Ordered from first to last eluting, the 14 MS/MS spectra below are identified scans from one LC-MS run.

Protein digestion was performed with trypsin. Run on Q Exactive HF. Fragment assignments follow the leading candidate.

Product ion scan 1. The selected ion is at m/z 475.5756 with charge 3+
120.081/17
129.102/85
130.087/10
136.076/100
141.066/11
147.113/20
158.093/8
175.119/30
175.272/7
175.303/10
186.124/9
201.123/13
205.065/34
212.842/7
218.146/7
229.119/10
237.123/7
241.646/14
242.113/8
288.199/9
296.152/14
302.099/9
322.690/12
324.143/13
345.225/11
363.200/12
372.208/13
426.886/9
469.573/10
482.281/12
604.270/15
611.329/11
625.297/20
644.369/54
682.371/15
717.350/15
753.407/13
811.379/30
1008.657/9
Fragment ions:
175.119	y1
288.199	y2
345.225	y3
482.281	y4
241.646	y4++
611.329	y5
682.371	y6
753.407	y7
158.093	y1-NH3
469.573	precursor-H2O+++
Top hit: EKGEDIAAEHGIR
Chance of being right: 98%
Error: -0.4 ppm | Matched intensity: 19% | Precursor neutral mass: 1423.705 Da

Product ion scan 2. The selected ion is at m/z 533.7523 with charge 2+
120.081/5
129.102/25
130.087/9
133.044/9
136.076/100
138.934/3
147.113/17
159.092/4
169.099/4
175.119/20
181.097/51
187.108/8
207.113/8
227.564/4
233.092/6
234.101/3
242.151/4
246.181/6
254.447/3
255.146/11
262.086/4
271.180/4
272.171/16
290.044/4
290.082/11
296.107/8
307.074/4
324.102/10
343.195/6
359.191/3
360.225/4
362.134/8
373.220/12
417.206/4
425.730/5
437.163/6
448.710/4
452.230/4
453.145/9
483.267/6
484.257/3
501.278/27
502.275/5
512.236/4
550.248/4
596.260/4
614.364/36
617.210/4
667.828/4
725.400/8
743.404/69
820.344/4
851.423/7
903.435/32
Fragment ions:
175.119	y1
272.171	y2
373.220	y3
501.278	y4
614.364	y5
743.404	y6
903.435	y7
324.102	b2
453.145	b3
255.146	y2-NH3
483.267	y4-H2O
484.257	y4-NH3
725.400	y6-H2O
296.107	a2
242.151	internal-IQ
262.086	internal-C[Carbamidomethyl]E-CO
290.082	internal-C[Carbamidomethyl]E
343.195	internal-IQT
133.044	imm(C(cam))
136.076	imm(Y)
Top hit: YC[Carbamidomethyl]EIQTPR
Chance of being right: 99%
Error: -1.2 ppm | Matched intensity: 63% | Precursor neutral mass: 1065.490 Da

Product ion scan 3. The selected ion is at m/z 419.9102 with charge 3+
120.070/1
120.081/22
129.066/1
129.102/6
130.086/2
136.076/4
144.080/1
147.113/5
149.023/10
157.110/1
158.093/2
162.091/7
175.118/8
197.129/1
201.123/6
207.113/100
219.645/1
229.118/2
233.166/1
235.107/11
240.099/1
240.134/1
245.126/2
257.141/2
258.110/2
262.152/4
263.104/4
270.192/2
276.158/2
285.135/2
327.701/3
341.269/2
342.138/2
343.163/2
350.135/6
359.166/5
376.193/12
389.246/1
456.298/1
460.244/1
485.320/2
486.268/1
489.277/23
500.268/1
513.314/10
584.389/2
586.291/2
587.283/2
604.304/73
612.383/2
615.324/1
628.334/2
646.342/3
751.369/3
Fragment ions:
147.113	y1
276.158	y2
389.246	y3
646.342	y5
270.192	b2
456.298	b4
513.314	b5
612.383	b6
129.102	y1-H2O
130.086	y1-NH3
500.268	y4-NH3
628.334	y5-H2O
219.645	b4-H2O++
341.269	a3
485.320	a5
584.389	a6
Top hit: RLVSGVEQIEK
Chance of being right: 90%
Error: -0.1 ppm | Matched intensity: 12% | Precursor neutral mass: 1256.709 Da

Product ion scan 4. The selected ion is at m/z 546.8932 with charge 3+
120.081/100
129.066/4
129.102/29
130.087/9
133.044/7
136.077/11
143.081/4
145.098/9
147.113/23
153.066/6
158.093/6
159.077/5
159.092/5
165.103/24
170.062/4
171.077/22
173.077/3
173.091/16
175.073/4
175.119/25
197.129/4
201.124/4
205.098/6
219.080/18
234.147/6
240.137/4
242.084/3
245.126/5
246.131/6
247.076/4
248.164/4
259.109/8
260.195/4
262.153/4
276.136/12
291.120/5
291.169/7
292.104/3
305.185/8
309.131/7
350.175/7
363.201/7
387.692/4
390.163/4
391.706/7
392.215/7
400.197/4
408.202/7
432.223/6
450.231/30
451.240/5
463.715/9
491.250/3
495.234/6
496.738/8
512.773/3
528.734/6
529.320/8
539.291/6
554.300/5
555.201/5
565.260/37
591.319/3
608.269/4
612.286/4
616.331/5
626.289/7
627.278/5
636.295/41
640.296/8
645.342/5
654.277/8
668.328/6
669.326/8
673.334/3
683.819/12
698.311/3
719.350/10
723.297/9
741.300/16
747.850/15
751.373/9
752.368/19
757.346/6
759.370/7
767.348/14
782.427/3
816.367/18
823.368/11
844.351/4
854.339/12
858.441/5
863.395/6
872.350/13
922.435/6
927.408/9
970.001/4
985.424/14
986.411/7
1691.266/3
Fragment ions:
175.119	y1
262.153	y2
363.201	y3
450.231	y4
565.260	y5
636.295	y6
767.348	y7
985.424	y9
247.076	b2
555.201	b5
654.277	b6
741.300	b7
872.350	b8
158.093	y1-NH3
245.126	y2-NH3
432.223	y4-H2O
723.297	b7-H2O
854.339	b8-H2O
219.080	a2
844.351	a8
309.131	internal-GNH
408.202	internal-GNHV
Top hit: DMGNHVSMMADSTSR
Chance of being right: 99%
Error: -1.1 ppm | Matched intensity: 30% | Precursor neutral mass: 1637.658 Da

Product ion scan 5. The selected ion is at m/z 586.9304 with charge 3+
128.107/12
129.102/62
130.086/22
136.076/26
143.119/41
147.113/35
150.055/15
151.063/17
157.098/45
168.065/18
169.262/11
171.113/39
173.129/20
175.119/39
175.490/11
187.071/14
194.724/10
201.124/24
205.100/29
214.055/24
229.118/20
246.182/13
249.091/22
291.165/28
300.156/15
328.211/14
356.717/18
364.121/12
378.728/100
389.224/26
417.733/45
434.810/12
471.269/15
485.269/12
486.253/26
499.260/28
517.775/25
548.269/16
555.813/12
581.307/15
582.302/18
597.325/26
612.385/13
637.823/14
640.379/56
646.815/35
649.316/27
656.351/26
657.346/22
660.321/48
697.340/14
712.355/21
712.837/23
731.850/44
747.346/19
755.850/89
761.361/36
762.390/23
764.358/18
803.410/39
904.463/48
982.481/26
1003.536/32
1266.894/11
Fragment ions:
175.119	y1
378.728	y6++
517.775	y8++
582.302	y9++
646.815	y10++
755.850	y12++
249.091	b2
747.346	y12-NH3++
136.076	imm(Y)
Top hit: TM[Oxidation]SMEEYDTPNLRR
Chance of being right: 90%
Error: -1.1 ppm | Matched intensity: 22% | Precursor neutral mass: 1757.769 Da

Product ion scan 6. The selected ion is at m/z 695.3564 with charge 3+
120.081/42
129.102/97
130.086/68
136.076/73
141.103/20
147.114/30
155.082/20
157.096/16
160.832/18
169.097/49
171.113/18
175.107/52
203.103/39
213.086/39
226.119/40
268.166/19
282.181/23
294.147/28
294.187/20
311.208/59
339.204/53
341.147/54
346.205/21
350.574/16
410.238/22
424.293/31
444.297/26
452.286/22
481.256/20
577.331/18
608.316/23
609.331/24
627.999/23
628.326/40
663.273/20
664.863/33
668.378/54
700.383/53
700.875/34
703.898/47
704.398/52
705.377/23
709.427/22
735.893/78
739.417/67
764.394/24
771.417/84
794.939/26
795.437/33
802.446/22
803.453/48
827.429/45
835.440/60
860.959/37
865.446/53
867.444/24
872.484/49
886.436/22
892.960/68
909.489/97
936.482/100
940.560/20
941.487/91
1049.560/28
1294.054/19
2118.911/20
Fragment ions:
608.316	y10++
664.863	y11++
700.383	y12++
735.893	y13++
771.417	y14++
835.440	y15++
892.960	y16++
941.487	y17++
203.103	b2
668.378	y12-CH4SO++
703.898	y13-CH4SO++
739.417	y14-CH4SO++
860.959	y16-CH4SO++
909.489	y17-CH4SO++
175.107	a2
341.147	internal-PDQ
704.398	y13-CH4SO++ 13C
Top hit: TTPDQAAAIM[Oxidation]QPLGEVNRR
Chance of being right: 90%
Error: -0.3 ppm | Matched intensity: 38% | Precursor neutral mass: 2083.047 Da
Probably mixed in: LGPALATGNTVVM[Oxidation]K/2 at m/z 694.38, with y1 147.114, b2 171.113, b3 268.166, y2 294.147, b4 339.204, b5 452.286, b9 795.437, y8 865.446, y9 936.482

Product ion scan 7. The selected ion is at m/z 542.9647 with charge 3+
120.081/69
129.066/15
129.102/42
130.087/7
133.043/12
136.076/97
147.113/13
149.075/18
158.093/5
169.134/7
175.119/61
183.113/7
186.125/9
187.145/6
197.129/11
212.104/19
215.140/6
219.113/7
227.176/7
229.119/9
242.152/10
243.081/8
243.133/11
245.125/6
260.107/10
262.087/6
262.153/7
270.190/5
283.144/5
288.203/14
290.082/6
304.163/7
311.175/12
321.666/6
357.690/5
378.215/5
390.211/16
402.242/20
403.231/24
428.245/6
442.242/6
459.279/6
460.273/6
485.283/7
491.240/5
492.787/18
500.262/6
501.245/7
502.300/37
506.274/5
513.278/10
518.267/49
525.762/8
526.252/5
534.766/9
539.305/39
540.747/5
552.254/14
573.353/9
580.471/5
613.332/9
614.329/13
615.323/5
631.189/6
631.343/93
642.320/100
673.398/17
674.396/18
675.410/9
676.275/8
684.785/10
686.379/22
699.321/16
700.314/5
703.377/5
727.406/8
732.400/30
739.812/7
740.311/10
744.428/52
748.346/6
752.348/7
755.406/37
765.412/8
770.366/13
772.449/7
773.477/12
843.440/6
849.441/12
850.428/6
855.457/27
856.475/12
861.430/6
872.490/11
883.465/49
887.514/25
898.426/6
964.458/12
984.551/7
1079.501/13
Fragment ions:
175.119	y1
304.163	y2
403.231	y3
502.300	y4
631.343	y5
744.428	y6
872.490	y7
270.190	b2
513.278	b4
642.320	b5
321.666	b5++
755.406	b6
883.465	b7
442.242	b7++
158.093	y1-NH3
613.332	y5-H2O
727.406	y6-NH3
855.457	y7-NH3
485.283	a4
614.329	a5
Top hit: IRNEEIQIEVVER
Chance of being right: 99%
Error: -0.9 ppm | Matched intensity: 36% | Precursor neutral mass: 1625.872 Da
Probably mixed in: KYEMFAQTLQQSR/3 at m/z 543.94, with y2 262.153, y3 390.211, y4 518.267, b4 552.254, b5 699.321, y6 732.400

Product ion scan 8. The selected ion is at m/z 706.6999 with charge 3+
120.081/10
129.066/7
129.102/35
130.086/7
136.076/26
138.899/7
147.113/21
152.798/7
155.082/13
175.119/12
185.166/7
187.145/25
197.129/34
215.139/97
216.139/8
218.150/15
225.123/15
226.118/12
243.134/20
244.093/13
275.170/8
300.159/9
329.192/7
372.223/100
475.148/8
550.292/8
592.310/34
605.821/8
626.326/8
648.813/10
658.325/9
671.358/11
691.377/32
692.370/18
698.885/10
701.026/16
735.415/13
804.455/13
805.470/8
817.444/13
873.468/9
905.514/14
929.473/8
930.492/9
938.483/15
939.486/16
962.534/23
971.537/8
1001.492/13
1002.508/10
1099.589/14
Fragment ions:
147.113	y1
218.150	y2
275.170	y3
372.223	y4
592.310	y6
691.377	y7
804.455	y8
905.514	y9
962.534	y10
1099.589	y11
550.292	y11++
671.358	y13++
735.415	y14++
938.483	y17++
243.134	b2
129.102	y1-H2O
130.086	y1-NH3
605.821	y12-H2O++
929.473	y17-H2O++
225.123	b2-H2O
1001.492	b8-H2O
648.813	b11-H2O++
215.139	a2
701.026	precursor-NH3+++
129.066	internal-GA
155.082	internal-PG
226.118	internal-PGA
244.093	internal-EN
136.076	imm(Y)
Top hit: ELENYKLEHGTIVGYPGAK
Chance of being right: 99%
Error: -0.7 ppm | Matched intensity: 71% | Precursor neutral mass: 2117.078 Da

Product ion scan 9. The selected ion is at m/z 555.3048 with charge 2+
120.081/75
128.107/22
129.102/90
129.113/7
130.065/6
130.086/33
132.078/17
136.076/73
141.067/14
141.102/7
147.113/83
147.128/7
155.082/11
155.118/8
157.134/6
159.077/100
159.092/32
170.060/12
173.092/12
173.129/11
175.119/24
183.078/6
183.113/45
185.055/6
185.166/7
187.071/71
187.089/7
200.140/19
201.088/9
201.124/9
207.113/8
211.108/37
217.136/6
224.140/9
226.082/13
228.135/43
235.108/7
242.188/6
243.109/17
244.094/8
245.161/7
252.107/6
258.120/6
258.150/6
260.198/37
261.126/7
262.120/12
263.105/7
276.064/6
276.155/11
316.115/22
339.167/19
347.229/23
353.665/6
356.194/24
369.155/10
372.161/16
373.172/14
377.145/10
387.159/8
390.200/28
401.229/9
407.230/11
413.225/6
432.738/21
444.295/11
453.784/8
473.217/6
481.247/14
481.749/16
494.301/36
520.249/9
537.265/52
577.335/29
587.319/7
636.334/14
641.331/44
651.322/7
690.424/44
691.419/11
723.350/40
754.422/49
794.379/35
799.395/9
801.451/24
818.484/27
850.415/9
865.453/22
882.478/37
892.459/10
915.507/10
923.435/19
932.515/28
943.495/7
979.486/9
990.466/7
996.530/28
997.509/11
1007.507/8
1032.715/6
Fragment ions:
147.113	y1
260.198	y2
347.229	y3
494.301	y4
641.331	y5
754.422	y6
882.478	y7
996.530	y8
228.135	b2
356.194	b3
850.415	b7
129.102	y1-H2O
130.086	y1-NH3
242.188	y2-H2O
577.335	y5-CH4SO
690.424	y6-CH4SO
818.484	y7-CH4SO
865.453	y7-NH3
432.738	y7-H2O++
979.486	y8-NH3
211.108	b2-NH3
339.167	b3-NH3
200.140	a2
120.081	imm(F)
Top hit: LNQLM[Oxidation]FSIK
Chance of being right: 99%
Error: -0.0 ppm | Matched intensity: 42% | Precursor neutral mass: 1108.595 Da

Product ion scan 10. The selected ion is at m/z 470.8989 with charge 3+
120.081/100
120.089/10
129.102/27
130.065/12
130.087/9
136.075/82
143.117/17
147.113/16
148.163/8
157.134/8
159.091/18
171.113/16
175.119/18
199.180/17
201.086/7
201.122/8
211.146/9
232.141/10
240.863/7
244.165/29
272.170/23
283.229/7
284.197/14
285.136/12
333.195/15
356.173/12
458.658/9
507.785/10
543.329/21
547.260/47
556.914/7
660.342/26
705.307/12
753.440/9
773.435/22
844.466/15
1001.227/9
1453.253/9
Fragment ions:
147.113	y1
333.195	y2
543.329	y4
272.170	y4++
285.136	b2
356.173	b3
705.307	b6
129.102	y1-H2O
130.087	y1-NH3
211.146	internal-PL
120.081	imm(F)
136.075	imm(Y)
159.091	imm(W)
Top hit: FHAYEGYPLWK
Chance of being right: 99%
Error: -1.4 ppm | Matched intensity: 51% | Precursor neutral mass: 1409.675 Da

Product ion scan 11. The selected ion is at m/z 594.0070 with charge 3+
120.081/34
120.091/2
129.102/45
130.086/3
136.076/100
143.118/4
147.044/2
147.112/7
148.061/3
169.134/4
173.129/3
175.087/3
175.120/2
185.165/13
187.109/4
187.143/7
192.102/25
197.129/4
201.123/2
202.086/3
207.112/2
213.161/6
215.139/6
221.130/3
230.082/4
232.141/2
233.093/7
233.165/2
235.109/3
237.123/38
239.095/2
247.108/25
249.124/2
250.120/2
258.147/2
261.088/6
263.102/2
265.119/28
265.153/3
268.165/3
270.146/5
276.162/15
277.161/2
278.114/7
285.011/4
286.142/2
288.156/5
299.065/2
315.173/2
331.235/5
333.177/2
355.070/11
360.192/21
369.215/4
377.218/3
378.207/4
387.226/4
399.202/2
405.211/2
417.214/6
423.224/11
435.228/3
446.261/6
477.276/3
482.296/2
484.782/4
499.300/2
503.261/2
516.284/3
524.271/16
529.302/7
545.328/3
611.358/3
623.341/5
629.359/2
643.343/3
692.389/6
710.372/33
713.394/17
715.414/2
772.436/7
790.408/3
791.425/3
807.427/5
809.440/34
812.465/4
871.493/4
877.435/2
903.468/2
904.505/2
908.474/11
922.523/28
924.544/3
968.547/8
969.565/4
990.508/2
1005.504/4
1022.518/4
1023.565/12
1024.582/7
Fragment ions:
175.120	y1
232.141	y2
715.414	y6
772.436	y7
871.493	y8
968.547	y9
484.782	y9++
315.173	b3
499.300	b5
713.394	b7
812.465	b8
378.207	y7-NH3++
446.261	b9-H2O++
Top hit: RTGAIVDVPVGEQILGR
Chance of being right: 90%
Error: -0.6 ppm | Matched intensity: 8% | Precursor neutral mass: 1778.999 Da

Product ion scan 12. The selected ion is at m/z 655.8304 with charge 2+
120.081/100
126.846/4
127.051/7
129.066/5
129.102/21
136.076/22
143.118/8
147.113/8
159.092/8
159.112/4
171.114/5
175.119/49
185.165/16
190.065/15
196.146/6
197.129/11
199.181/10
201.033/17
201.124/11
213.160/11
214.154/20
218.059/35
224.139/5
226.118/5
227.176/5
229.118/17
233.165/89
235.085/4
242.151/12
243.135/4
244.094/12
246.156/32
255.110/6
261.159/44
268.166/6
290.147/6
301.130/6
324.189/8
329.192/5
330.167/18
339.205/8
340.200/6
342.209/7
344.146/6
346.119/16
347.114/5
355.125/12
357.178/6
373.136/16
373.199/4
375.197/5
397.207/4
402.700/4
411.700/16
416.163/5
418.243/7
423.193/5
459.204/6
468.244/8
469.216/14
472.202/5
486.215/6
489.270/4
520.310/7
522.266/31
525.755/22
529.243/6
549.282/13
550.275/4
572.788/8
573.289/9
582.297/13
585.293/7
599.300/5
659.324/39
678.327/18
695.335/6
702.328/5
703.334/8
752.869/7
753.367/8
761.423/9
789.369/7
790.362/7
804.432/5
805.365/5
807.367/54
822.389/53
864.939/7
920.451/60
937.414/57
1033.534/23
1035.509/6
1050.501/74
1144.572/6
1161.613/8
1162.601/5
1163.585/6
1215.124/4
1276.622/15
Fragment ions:
175.119	y1
246.156	y2
375.197	y3
522.266	y4
659.324	y5
330.167	y5++
822.389	y6
411.700	y6++
937.414	y7
469.216	y7++
1050.501	y8
525.755	y8++
1163.585	y9
582.297	y9++
261.159	b2
489.270	b4
805.365	y6-NH3
402.700	y6-H2O++
573.289	y9-H2O++
233.165	a2
199.181	internal-II-CO
201.124	internal-ID-CO
227.176	internal-II
229.118	internal-ID
301.130	internal-YH
529.243	internal-IDYH
120.081	imm(F)
136.076	imm(Y)
Top hit: FIIDYHFEAR
Chance of being right: 99%
Error: +0.6 ppm | Matched intensity: 51% | Precursor neutral mass: 1309.646 Da

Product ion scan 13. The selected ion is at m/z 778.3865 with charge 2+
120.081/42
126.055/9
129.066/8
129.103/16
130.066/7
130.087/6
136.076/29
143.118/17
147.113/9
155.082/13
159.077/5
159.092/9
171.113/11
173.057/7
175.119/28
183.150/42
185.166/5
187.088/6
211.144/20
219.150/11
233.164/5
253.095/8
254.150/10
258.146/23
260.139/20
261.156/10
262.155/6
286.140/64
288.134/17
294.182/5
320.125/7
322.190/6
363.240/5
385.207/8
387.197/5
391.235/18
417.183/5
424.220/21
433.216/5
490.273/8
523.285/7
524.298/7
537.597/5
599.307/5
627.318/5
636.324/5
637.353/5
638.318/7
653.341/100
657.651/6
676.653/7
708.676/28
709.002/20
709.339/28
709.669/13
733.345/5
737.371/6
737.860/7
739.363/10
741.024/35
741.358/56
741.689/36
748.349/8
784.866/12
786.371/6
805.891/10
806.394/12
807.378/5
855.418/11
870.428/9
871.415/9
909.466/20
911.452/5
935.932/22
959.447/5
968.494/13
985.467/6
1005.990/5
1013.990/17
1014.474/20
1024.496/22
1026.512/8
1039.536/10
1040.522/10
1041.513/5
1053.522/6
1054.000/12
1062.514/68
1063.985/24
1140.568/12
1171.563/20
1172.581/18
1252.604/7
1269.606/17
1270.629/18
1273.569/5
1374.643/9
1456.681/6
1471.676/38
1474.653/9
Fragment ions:
147.113	y1
261.156	y2
424.220	y3
523.285	y4
638.318	y5
739.363	y6
909.466	y8
1024.496	y9
1171.563	y10
1270.629	y11
173.057	b2
286.140	b3
385.207	b4
129.103	y1-H2O
130.087	y1-NH3
1252.604	y11-H2O
258.146	a3
320.125	internal-FDG
120.081	imm(F)
136.076	imm(Y)
Top hit: DGIVFDGLTDVYNK
Chance of being right: 99%
Error: +1.2 ppm | Matched intensity: 24% | Precursor neutral mass: 1554.758 Da

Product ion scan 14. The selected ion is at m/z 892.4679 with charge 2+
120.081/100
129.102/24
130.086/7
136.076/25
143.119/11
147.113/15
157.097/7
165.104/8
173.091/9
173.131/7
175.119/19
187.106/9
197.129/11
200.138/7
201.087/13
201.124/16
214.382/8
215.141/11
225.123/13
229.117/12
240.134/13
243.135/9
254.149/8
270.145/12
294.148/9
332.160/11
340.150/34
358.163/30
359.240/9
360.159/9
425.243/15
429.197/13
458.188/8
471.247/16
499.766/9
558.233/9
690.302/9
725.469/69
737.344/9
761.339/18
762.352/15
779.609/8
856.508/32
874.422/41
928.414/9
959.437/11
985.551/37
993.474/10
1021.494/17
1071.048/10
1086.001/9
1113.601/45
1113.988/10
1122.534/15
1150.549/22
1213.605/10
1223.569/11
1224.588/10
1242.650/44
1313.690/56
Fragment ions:
175.119	y1
359.240	y3
725.469	y7
856.508	y8
985.551	y9
1113.601	y10
1242.650	y11
1313.690	y12
243.135	b2
358.163	b3
471.247	b4
225.123	b2-H2O
340.150	b3-H2O
215.141	a2
173.091	internal-AE-CO
201.087	internal-AE
201.124	internal-ID-CO
229.117	internal-ID
429.197	internal-DIAE
458.188	internal-AEQE
Top hit: EIDIAEQEMPGIVALR
Chance of being right: 99%
Error: +1.5 ppm | Matched intensity: 46% | Precursor neutral mass: 1782.921 Da